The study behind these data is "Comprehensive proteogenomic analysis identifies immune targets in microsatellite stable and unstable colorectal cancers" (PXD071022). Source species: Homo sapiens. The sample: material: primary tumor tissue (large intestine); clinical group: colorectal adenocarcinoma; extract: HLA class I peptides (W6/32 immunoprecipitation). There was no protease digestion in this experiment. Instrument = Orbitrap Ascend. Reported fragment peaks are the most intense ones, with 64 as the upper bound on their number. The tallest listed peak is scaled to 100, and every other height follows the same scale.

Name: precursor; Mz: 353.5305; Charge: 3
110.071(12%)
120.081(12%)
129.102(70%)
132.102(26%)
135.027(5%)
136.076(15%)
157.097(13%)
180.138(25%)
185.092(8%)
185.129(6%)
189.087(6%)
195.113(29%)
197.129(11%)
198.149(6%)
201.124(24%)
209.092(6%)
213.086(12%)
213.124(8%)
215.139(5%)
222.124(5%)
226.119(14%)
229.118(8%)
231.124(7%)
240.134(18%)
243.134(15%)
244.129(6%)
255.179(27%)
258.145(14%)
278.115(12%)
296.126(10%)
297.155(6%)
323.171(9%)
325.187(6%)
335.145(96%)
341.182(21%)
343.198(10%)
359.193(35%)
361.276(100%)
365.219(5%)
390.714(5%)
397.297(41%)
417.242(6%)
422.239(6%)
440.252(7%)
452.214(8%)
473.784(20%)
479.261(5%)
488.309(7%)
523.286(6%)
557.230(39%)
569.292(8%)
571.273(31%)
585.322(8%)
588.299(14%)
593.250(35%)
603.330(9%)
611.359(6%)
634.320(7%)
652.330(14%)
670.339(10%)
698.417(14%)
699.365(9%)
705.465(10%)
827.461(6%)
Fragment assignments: 132.102 = y1 +L, 488.309 = y4 +KVE, 603.330 = y5 +D, 258.145 = b2 +KE, 359.193 = b3 +T, 571.273 = b5 +PD, 699.365 = b6 +K, 243.134 = y2-18, 585.322 = y5-18, 240.134 = b2-18, 341.182 = b3-18, 390.714 = b7-18^2
Leading candidate: KETPDKVEL 99%
Modifications: none
Molecular formula: C46H79N11O17
Calculated mass: 1057.5655 Da
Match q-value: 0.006
Precursor neutral mass: 1057.570 Da